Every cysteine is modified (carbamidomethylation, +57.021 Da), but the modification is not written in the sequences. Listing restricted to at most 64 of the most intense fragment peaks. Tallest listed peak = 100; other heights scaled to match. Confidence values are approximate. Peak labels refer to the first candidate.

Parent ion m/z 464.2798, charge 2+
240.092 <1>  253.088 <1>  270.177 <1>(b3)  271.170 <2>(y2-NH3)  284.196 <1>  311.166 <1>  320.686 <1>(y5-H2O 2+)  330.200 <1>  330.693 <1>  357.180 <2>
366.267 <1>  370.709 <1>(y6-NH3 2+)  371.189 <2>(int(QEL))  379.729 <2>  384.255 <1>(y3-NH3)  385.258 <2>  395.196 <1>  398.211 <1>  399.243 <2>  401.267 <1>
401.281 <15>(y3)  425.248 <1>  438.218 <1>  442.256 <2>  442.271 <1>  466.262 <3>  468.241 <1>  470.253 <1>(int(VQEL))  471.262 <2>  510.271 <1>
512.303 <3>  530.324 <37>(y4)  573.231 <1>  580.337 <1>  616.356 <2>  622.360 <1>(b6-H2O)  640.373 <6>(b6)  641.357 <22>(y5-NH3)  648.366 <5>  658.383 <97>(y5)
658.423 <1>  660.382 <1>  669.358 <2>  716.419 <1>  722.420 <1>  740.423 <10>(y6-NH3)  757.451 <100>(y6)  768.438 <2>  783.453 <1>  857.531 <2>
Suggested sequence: AVVQELIR
How sure: firm
Mods: none; Formula: C41H74N12O12; Intensity explained: 85%; Backbone bonds with an ion: 5 of 7; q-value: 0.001

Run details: The protease here was trypsin.